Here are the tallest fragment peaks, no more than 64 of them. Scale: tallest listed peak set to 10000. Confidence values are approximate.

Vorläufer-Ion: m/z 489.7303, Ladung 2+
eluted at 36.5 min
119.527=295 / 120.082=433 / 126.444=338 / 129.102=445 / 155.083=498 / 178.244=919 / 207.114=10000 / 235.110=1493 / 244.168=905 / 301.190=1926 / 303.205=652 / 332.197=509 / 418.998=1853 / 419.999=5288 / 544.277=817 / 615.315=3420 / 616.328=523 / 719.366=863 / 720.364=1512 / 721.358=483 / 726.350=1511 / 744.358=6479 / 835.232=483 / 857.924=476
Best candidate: SFEANEGPK
Reliability: 0.99
Next best: -
Calculated monoisotopic mass: 977.4454 Da; Mass error: +0.6 ppm; Explained intensity: 66%; Bond coverage: 5 of 8; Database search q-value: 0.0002; Protein match: Calponin-homology (CH) domain-containing protein (cpt-2, G5ECS9); Protein's organism: Caenorhabditis elegans; Measured neutral mass: 977.446 Da
Explained peaks: 120.08: Imm-F, 129.10: y(1)-H2O, 155.08: internal GP, 207.11: a(2), 235.11: b(2), 244.17: y(2), 301.19: y(3), 544.28: y(5), 615.32: y(6), 726.35: y(7)-H2O, 744.36: y(7)

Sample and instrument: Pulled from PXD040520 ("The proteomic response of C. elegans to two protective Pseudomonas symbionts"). The sample is from Caenorhabditis elegans. The proteins had been digested by trypsin. These are HCD spectra acquired on Orbitrap Fusion Lumos.